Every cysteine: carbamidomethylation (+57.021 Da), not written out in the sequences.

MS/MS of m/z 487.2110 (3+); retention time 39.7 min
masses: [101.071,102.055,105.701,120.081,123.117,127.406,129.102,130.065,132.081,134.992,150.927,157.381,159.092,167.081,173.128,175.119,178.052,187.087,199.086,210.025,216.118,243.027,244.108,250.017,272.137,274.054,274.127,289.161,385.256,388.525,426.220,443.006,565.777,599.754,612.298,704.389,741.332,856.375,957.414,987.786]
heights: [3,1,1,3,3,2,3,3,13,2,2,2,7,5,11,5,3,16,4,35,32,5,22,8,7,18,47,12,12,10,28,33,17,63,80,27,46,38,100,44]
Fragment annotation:
y1 +R	175.12
y2 +N	289.16
y3 +H	426.22
y4 +W	612.30
y6 +DE	856.38
y7 +T	957.41
b2 +GW	244.11
y2-NH3	272.14
y9-H2O^2	599.75
immonium Q	101.07
immonium E	102.06
immonium W	159.09
Proposed sequence: GWQMTDEWHNR (prob. 99%)
Molecular formula: C63H86N20O19S
Monoisotopic mass: 1458.6099 Da
Error: +0.9 ppm
Matched intensity: 48%
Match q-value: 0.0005
Protein match: Conserved secreted protein (CMN_00466, A0AAI8ZGD3)
Position in protein: 181-191
Taxon: Clavibacter nebraskensis
Measured neutral mass: 1458.611 Da
Order taken from the database: G1-W2, Q3-M4, D6-E7

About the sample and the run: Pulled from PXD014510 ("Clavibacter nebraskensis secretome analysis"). Sample: Clavibacter nebraskensis NCPPB 2581. Recorded for this sample: material: bacterial secretome; strain: DOAB232 (weakly aggressive); medium: tomato xylem sap (non-host). Protein digestion was performed with trypsin. Measurements were performed with Q Exactive as the instrument.